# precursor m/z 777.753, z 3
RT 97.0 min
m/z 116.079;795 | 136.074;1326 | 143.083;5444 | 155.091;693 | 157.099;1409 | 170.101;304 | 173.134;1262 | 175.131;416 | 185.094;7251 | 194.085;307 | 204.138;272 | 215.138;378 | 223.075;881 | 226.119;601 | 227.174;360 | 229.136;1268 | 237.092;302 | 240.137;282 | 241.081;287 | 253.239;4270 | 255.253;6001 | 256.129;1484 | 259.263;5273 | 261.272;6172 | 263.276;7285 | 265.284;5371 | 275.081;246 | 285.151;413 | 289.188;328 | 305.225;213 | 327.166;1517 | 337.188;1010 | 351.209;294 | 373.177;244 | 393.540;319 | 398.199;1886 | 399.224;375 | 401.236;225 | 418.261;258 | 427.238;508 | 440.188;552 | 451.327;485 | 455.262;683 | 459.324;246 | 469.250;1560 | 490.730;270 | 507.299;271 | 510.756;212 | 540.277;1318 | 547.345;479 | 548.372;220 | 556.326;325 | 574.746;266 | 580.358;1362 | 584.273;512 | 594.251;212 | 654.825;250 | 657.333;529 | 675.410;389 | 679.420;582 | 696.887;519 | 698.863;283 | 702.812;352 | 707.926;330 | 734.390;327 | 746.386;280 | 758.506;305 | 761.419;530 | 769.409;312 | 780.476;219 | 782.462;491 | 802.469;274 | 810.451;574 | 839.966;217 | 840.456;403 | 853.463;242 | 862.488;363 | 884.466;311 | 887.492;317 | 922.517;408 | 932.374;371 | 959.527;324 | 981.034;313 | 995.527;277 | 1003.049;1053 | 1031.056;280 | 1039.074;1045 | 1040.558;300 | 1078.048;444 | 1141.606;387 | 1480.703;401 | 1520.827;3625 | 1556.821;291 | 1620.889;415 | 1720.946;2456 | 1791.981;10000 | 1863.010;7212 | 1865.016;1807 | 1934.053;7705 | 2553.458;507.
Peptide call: (+42.01)-AAAAAAAATVQRPETETVEK(+304.21), probability 99%
Theoretical neutral mass: 2330.2402 Da | Bond coverage: 14 of 19 | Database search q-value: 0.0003 | Source protein: Transmembrane prolyl 4-hydroxylase (P4htm, A0A8C2QPF3) | Residues: 2-21 | Species: Cricetulus griseus | Observed mass: 2330.237 Da
Fragment assignments: 451.327 y1, 580.358 y2, 780.476 y4, 455.262 y5++, 696.887 y9++, 1520.827 y10, 810.451 y11++, 1720.946 y12, 1791.981 y13, 1863.010 y14, 1934.053 y15, 1003.049 y16++, 185.094 b2, 256.129 b3, 327.166 b4, 398.199 b5, 540.277 b7, 887.492 y13-H2O++, 157.099 a2, 143.083 internal AA

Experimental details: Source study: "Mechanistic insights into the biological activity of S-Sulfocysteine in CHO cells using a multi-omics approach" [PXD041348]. Sample organism: Cricetulus griseus. Sample conditions: run type: fraction series; strain: CHO-K1 GS; material: cells; extract: tryptic peptides, high pH reversed-phase fraction; fraction: fraction 1. Protein digestion was performed with trypsin. The peptides were measured on timsTOF Pro.